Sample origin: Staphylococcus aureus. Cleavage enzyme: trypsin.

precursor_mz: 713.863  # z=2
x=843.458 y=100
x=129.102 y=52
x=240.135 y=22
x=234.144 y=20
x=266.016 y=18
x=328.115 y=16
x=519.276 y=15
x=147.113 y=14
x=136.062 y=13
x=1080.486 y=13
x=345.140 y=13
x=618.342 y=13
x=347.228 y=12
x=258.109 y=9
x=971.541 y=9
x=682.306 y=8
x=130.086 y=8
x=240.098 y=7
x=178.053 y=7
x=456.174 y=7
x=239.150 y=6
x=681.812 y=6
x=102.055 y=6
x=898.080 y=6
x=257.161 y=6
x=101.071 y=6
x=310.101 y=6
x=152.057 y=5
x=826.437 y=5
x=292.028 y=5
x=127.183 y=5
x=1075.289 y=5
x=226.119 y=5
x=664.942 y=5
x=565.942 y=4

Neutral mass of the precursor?
The expression (m/z − 1.00728) × 2 evaluates to 1425.711 Da.

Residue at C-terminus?
K, lysine.

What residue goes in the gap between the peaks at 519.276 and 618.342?
Here the gap is 99.066, a match for valine (V) with its residue mass of 99.068.

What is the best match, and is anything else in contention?
  [Gln->pyro-Glu]-QSEQKPQVGDLSK (confidence 99%)

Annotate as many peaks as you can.
843.458: y(8)
129.102: y(1)-H2O
234.144: y(2)
328.115: b(3)
519.276: y(5)
147.113: y(1)
1080.486: b(10)
345.140: internal-SEQ
618.342: y(6)
347.228: y(3)
258.109: internal-EQ
971.541: y(9)
130.086: y(1)-NH3
240.098: internal-EQ-H2O
456.174: b(4)
102.055: imm(E)
257.161: internal-QK
101.071: imm(Q)
310.101: b(3)-H2O
826.437: y(8)-NH3
226.119: internal-PQ

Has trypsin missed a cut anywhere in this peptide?
None were missed.